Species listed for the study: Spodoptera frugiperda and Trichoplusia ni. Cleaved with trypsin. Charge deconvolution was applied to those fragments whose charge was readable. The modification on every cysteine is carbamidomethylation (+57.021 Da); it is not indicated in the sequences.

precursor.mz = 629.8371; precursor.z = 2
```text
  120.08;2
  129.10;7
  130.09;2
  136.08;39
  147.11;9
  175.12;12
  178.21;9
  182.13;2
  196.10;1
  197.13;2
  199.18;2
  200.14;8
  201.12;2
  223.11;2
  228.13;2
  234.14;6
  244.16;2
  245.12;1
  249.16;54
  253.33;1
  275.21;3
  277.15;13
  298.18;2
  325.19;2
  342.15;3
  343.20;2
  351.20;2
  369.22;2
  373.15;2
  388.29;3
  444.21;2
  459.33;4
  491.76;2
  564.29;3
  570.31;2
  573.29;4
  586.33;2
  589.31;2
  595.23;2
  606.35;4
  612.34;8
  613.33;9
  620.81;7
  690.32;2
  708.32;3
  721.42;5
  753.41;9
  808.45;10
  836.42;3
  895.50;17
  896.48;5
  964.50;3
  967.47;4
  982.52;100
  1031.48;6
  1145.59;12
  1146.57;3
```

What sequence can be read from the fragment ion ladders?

For precursor m/z 629.8371 and charge 2+: neutral mass 1257.660 Da.

Reading from the C-terminal end, the y series starts at water plus a proton (19.018):
y1 147.11: +128.09 = K
y2 275.21: +128.10 = K
y3 388.29: +113.08 = L/I
y4 459.33: +71.04 = A
y6 721.42: +262.09 = tentatively D + F, or M + M, order unknown
y7 808.45: +87.03 = S
y8 895.50: +87.05 = S
y9 982.52: +87.02 = S
y10 1145.59: +163.07 = Y
Spacing between the final y ion and MH+: 113.08 = L/I

That gives LYSSS{262.09}ALKK; these steps do not settle the rest. Each L may be isoleucine.

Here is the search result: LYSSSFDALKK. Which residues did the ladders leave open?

The gap of 262.09 is FD, calculated 262.095.
Whole peptide: calculated 1257.661 Da, measured 1257.660.

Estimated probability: 99%
Fragment ions:
y9	982.52
a2	249.16
imm Y	136.08
y8	895.50
b2	277.15
y10	1145.59
y7	808.45
y1	147.11
y1-18	129.10
y6	721.42
y4	459.33
y10^2+	573.29
y2	275.21
y10-18^2+	564.29
y3	388.29
y9-18	964.50
y1-17	130.09
imm F	120.08
y9^2+	491.76